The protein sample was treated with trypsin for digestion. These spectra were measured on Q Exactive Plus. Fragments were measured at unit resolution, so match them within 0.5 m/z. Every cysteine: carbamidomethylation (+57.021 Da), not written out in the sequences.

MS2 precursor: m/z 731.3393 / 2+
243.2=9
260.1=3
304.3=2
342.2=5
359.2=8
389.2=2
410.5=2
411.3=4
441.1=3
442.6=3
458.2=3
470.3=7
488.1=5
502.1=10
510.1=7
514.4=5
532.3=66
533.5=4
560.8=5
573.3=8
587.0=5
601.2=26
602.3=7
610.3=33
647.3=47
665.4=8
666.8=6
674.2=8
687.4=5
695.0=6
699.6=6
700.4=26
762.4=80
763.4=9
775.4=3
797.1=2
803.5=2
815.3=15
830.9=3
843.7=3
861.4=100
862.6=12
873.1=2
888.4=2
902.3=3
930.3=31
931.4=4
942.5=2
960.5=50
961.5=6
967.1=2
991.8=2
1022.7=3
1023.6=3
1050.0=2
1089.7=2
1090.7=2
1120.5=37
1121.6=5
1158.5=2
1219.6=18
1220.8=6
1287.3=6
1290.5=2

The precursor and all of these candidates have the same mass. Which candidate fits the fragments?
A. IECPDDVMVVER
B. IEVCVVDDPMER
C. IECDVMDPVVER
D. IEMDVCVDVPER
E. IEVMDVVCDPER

B, which is IEVCVVDDPMER. Matched b and y ions stand at 8 for A, 19 for B, 8 for C, 6 for D and 11 for E.

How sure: near certain, 99%
Ions assigned: [(304.3, "y2"), (532.3, "y4"), (647.3, "y5"), (762.4, "y6"), (861.4, "y7"), (960.5, "y8"), (1120.5, "y9"), (560.8, "y9^2"), (1219.6, "y10"), (610.3, "y10^2"), (243.2, "b2"), (342.2, "b3"), (502.1, "b4"), (601.2, "b5"), (700.4, "b6"), (815.3, "b7"), (930.3, "b8"), (1158.5, "b10"), (942.5, "y8-18"), (573.3, "a5"), (533.5, "y4+i"), (602.3, "b5+i"), (763.4, "y6+i"), (862.6, "y7+i"), (931.4, "b8+i"), (961.5, "y8+i"), (1121.6, "y9+i"), (1220.8, "y10+i")]